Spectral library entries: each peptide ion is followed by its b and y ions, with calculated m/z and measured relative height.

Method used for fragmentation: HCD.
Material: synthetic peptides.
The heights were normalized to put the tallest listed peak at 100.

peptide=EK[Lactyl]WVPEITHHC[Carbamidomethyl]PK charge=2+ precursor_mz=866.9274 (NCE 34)
mass = 147.113; intensity = 19; assignment = y1 / mass = 244.166; intensity = 16; assignment = y2 / mass = 330.166; intensity = 100; assignment = b2 / mass = 516.245; intensity = 68; assignment = b3

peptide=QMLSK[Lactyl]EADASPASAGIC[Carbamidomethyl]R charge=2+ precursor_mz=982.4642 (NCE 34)
mass = 175.119; intensity = 100; assignment = y1 / mass = 260.106; intensity = 71; assignment = b2 / mass = 373.190; intensity = 70; assignment = b3 / mass = 815.393; intensity = 14; assignment = b16^2

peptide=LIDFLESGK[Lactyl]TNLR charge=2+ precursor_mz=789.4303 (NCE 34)
mass = 175.119; intensity = 12; assignment = y1 / mass = 227.175; intensity = 21; assignment = b2 / mass = 288.203; intensity = 5; assignment = y2 / mass = 342.202; intensity = 47; assignment = b3 / mass = 402.246; intensity = 6; assignment = y3 / mass = 489.271; intensity = 13; assignment = b4 / mass = 503.294; intensity = 13; assignment = y4 / mass = 602.355; intensity = 2; assignment = b5 /
mass = 703.410; intensity = 8; assignment = y5 / mass = 731.397; intensity = 1; assignment = b6 / mass = 760.431; intensity = 32; assignment = y6 / mass = 847.463; intensity = 76; assignment = y7 / mass = 976.506; intensity = 100; assignment = y8 / mass = 1089.590; intensity = 52; assignment = y9 / mass = 1236.658; intensity = 25; assignment = y10 / mass = 1351.685; intensity = 70; assignment = y11 /
mass = 1464.769; intensity = 3; assignment = y12

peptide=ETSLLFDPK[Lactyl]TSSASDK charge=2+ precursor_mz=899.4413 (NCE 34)
mass = 147.113; intensity = 21; assignment = y1 / mass = 231.098; intensity = 7; assignment = b2 / mass = 262.140; intensity = 8; assignment = y2 / mass = 318.130; intensity = 15; assignment = b3 / mass = 349.172; intensity = 5; assignment = y3 / mass = 420.209; intensity = 9; assignment = y4 / mass = 431.214; intensity = 7; assignment = b4 / mass = 496.748; intensity = 6; assignment = y9^2 /
mass = 507.241; intensity = 11; assignment = y5 / mass = 594.273; intensity = 23; assignment = y6 / mass = 695.321; intensity = 28; assignment = y7 / mass = 895.437; intensity = 7; assignment = y8 / mass = 992.490; intensity = 100; assignment = y9 / mass = 1107.516; intensity = 39; assignment = y10 / mass = 1254.585; intensity = 32; assignment = y11 / mass = 1367.669; intensity = 14; assignment = y12 /
mass = 1651.770; intensity = 3; assignment = b15

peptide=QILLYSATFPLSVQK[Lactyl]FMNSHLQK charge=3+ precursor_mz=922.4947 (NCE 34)
mass = 147.113; intensity = 75; assignment = y1 / mass = 242.150; intensity = 100; assignment = b2 / mass = 355.234; intensity = 60; assignment = b3 / mass = 525.314; intensity = 22; assignment = y4 / mass = 857.430; intensity = 36; assignment = y7 / mass = 864.959; intensity = 29; assignment = y14^2 / mass = 1004.498; intensity = 52; assignment = y8 / mass = 1204.614; intensity = 34; assignment = y9 /
mass = 1332.673; intensity = 46; assignment = y10 / mass = 1431.741; intensity = 19; assignment = y11 / mass = 1518.773; intensity = 26; assignment = y12 / mass = 1728.910; intensity = 53; assignment = y14

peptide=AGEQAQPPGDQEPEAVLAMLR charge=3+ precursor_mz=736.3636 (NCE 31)
mass = 129.066; intensity = 6; assignment = b2 / mass = 175.119; intensity = 27; assignment = y1 / mass = 258.108; intensity = 28; assignment = b3 / mass = 288.203; intensity = 2; assignment = y2 / mass = 386.167; intensity = 20; assignment = b4 / mass = 419.243; intensity = 11; assignment = y3 / mass = 457.204; intensity = 33; assignment = b5 / mass = 490.281; intensity = 11; assignment = y4 /
mass = 500.286; intensity = 20; assignment = y9^2 / mass = 585.263; intensity = 25; assignment = b6 / mass = 603.365; intensity = 15; assignment = y5 / mass = 702.433; intensity = 12; assignment = y6 / mass = 763.388; intensity = 2; assignment = y14^2 / mass = 773.470; intensity = 21; assignment = y7 / mass = 811.914; intensity = 100; assignment = y15^2 / mass = 836.390; intensity = 2; assignment = b9 /
mass = 902.513; intensity = 8; assignment = y8 / mass = 951.417; intensity = 1; assignment = b10 / mass = 999.566; intensity = 54; assignment = y9 / mass = 1079.475; intensity = 5; assignment = b11 / mass = 1208.518; intensity = 1; assignment = b12 / mass = 1256.667; intensity = 4; assignment = y11 / mass = 1428.715; intensity = 1; assignment = y13 / mass = 1525.768; intensity = 1; assignment = y14